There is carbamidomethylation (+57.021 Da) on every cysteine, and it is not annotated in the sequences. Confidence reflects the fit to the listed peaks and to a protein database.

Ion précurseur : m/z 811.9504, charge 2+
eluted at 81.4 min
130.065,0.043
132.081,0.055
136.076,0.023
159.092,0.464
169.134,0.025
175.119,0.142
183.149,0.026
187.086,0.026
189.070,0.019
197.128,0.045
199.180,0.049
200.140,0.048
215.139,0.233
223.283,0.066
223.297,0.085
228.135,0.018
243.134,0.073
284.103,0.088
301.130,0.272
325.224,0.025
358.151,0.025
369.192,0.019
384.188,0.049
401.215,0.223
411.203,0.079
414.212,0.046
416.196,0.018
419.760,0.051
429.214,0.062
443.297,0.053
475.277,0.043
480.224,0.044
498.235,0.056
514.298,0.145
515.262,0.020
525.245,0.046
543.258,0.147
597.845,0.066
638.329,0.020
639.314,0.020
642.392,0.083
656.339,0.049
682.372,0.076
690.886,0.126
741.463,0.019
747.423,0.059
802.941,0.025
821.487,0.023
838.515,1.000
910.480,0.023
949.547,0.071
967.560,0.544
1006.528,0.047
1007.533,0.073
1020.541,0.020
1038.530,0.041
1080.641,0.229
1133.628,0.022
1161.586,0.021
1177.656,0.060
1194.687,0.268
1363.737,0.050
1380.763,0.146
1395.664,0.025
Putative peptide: EIWNIEPVKLPER - high
Monoisotopic mass: 1621.8828 Da
Error: +2.1 ppm
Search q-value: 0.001
From protein: Alpha-1,4 glucan phosphorylase (KK1_022782, A0A151T017)
Species: Cajanus cajan
Termini: one end was not made by the enzyme
Residues whose order the peaks leave open: P11-E12
Labelled peaks:
130.065,0.043 unknown
132.081,0.055 unknown
136.076,0.023 unknown
159.092,0.464 Imm-W
169.134,0.025 PV-CO internal
175.119,0.142 y1
183.149,0.026 unknown
187.086,0.026 unknown
189.070,0.019 unknown
197.128,0.045 PV internal
199.180,0.049 unknown
200.140,0.048 NI-CO internal
215.139,0.233 a2
223.283,0.066 unknown
223.297,0.085 unknown
228.135,0.018 NI internal
243.134,0.073 b2
284.103,0.088 unknown
301.130,0.272 WN internal
325.224,0.025 PVK internal
358.151,0.025 unknown
369.192,0.019 unknown
384.188,0.049 y3-NH3
401.215,0.223 y3
411.203,0.079 b3-H2O
414.212,0.046 IWN internal
416.196,0.018 unknown
419.760,0.051 y7^2
429.214,0.062 b3
443.297,0.053 unknown
475.277,0.043 y8-H2O^2
480.224,0.044 unknown
498.235,0.056 unknown
514.298,0.145 y4
515.262,0.020 a4
525.245,0.046 b4-H2O
543.258,0.147 b4
597.845,0.066 y10^2
638.329,0.020 b5-H2O
639.314,0.020 b5-NH3
642.392,0.083 y5
656.339,0.049 b5
682.372,0.076 y11-NH3^2
690.886,0.126 y11^2
741.463,0.019 y6
747.423,0.059 y12^2
802.941,0.025 parent-H2O^2
821.487,0.023 y7-NH3
838.515,1.000 y7
910.480,0.023 unknown
949.547,0.071 y8-H2O
967.560,0.544 y8
1006.528,0.047 unknown
1007.533,0.073 unknown
1020.541,0.020 unknown
1038.530,0.041 unknown
1080.641,0.229 y9
1133.628,0.022 unknown
1161.586,0.021 unknown
1177.656,0.060 y10-NH3
1194.687,0.268 y10
1363.737,0.050 y11-NH3
1380.763,0.146 y11
1395.664,0.025 unknown

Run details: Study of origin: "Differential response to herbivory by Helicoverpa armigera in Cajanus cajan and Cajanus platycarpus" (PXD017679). Source species: Cajanus cajan. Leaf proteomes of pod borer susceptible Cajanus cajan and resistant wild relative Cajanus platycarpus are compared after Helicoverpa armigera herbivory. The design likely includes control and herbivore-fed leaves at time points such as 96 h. Leaf protein extraction, FASP digestion with trypsin, C18 stage-tip cleanup, LC-MS/MS on Q Exactive HF. The sample: material: leaf. Proteins were subjected to digestion with trypsin. The mass spectrometer was Q Exactive HF.